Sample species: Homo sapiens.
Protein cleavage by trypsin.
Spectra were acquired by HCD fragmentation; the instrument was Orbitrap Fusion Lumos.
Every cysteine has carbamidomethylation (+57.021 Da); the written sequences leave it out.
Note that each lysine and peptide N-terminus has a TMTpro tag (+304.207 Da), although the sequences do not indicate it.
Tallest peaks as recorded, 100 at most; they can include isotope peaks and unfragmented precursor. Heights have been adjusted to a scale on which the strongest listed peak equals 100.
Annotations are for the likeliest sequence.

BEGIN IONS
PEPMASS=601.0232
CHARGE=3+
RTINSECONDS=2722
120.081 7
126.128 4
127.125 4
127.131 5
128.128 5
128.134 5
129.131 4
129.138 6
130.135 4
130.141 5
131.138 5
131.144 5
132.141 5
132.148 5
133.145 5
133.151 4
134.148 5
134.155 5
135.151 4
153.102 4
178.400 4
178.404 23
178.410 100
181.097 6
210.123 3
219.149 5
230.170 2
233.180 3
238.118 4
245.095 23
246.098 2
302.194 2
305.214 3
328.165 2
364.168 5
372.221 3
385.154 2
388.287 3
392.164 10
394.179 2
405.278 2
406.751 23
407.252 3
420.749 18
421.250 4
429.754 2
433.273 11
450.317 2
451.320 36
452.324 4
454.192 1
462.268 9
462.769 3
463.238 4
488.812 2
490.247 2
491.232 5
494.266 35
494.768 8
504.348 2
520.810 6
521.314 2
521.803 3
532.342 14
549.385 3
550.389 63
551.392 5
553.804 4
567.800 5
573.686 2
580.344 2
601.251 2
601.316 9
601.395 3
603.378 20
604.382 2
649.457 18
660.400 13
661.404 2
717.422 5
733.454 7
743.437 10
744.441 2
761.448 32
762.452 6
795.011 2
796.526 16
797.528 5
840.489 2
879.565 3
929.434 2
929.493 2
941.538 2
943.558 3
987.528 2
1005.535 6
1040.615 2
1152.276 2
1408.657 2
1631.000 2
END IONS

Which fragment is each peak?
120.081 imm. F | 126.128 reporter ion | 127.125 reporter ion | 127.131 reporter ion | 128.128 reporter ion | 128.134 reporter ion | 129.131 reporter ion | 129.138 reporter ion | 130.135 reporter ion | 130.141 reporter ion | 131.138 reporter ion | 131.144 reporter ion | 132.141 reporter ion | 132.148 reporter ion | 133.145 reporter ion | 133.151 reporter ion | 134.148 reporter ion | 134.155 reporter ion | 135.151 reporter ion | 245.095 int. PM[Oxidation] | 246.098 int. PM[Oxidation] isotope | 305.214 whole tag | 392.164 int. PM[Oxidation]F | 394.179 int. M[Oxidation]FV | 405.278 a1+ | 433.273 b1+ | 451.320 y1+ | 452.324 y1+ isotope | 488.812 y6-CH4SO++ | 491.232 int. PM[Oxidation]FV | 504.348 a2+ | 520.810 y6++ | 521.314 y6++ isotope | 532.342 b2+ | 550.389 y2+ | 551.392 y2+ isotope | 603.378 b3+ | 604.382 b3+ isotope | 649.457 y3+ | 660.400 b4+ | 661.404 b4+ isotope | 733.454 a5+ | 743.437 b5-H2O+ | 744.441 b5-H2O+ isotope | 761.448 b5+ | 762.452 b5+ isotope | 796.526 y4+ | 797.528 y4+ isotope | 840.489 b6-H2O+ | 879.565 y5-CH4SO+ | 941.538 b7-CH4SO+ | 943.558 y5+ | 987.528 b7-H2O+ | 1005.535 b7+ | 1040.615 y6+

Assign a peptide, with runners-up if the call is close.
QVAGTPM[Oxidation]FVVK (prob. 0.99)

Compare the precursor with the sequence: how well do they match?
m/z (calc) = 601.0228; error = +0.7 ppm.

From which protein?
Elongation factor 2 (EEF2, P13639), residues 775 to 785.

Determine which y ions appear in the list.
y1, y2, y3, y4, y5 and y6.

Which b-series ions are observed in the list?
b1, b2, b3, b4, b5 and b7.